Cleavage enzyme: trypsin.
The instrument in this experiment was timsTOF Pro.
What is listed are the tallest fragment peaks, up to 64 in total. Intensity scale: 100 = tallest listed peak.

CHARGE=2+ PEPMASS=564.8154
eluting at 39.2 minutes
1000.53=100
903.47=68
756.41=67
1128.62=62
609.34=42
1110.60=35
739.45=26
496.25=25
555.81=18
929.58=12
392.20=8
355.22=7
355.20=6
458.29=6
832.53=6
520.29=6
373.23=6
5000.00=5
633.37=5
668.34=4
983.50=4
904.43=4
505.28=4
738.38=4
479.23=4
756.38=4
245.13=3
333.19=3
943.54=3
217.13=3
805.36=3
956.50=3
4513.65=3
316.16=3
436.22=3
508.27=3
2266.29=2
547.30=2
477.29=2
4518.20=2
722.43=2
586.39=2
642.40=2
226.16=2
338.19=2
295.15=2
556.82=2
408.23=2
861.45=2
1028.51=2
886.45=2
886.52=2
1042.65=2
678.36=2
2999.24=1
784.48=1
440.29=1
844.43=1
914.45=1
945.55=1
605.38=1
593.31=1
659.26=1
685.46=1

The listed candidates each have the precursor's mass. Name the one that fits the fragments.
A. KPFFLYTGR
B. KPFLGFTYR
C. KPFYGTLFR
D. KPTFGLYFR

Option A. b and y ions matched in the spectrum: 10 for A, 5 for B, 6 for C and 3 for D.

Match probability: 99%
Explained peaks: 333.19 y3 | 496.25 y4 | 609.34 y5 | 756.41 y6 | 903.47 y7 | 1000.53 y8 | 226.16 b2 | 373.23 b3 | 520.29 b4 | 633.37 b5 | 316.16 y3-NH3 | 479.23 y4-NH3 | 886.45 y7-NH3 | 983.50 y8-NH3 | 355.22 b3-H2O | 605.38 a5 | 555.81 prec-H2O(2+) | 1128.62 prec | 217.13 int(PF-CO) | 245.13 int(PF) | 295.15 int(FF) | 392.20 int(PFF) | 408.23 int(FFL) | 505.28 int(PFFL) | 668.34 int(PFFLY)